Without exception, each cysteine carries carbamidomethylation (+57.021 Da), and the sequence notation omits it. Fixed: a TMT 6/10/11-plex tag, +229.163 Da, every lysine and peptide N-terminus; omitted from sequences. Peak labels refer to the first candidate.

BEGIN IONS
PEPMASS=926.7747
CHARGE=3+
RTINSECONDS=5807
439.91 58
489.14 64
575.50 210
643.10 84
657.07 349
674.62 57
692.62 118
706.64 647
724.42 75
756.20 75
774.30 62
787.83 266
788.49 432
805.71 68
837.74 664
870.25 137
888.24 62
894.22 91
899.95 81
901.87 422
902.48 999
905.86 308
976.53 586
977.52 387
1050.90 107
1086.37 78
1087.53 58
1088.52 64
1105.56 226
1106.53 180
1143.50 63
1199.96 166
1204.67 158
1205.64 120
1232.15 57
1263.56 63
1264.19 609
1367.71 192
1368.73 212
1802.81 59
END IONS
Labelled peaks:
837.74 b12++
706.64 b10++
976.53 y9+
901.87 b13++ or y16++
657.07 b9++
787.83 b11++
1105.56 y10+
575.50 b8++
1367.71 y12+
1106.53 y10+ M+1
1199.96 b19++
1204.67 y11+
1205.64 y11+ M+1
1050.90 b16++
1086.37 b17++
724.42 b4-NH3+
1088.52 y10-NH3+
1143.50 b18++
1263.56 b20++
1802.81 b13+
439.91 b5++
Candidate: NSM(ox)YHVGDYVYVEPAEANLQPH
ID confidence: 0.99
Modifications: oxidation on M3
Chemical formula: C121[13C]4H181N30[15N]O39S
Calculated monoisotopic mass: 2777.2958 Da
Precursor mass error: +2.3 ppm
Explained intensity: 55%
Cleavages seen: 12 of 21
Protein: Protein polybromo-1 (PBRM1, Q86U86)
Precursor neutral mass: 2777.302 Da

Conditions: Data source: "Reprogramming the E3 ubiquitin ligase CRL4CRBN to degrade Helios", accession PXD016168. Organism: Homo sapiens. The sample: run type: fraction series; strain: Jurkat; material: cells; health: T-cell acute lymphoblastic leukemia cell line; time: 4 hours; tmt channels: vehicle (DMSO) x3, ALV1 1 µM, ALV2 1 µM; fraction: 9. The sample was digested using trypsin. Spectra were recorded on Orbitrap Fusion Lumos using CID fragmentation. Low-resolution MS/MS; allow 0.5 m/z on fragment masses.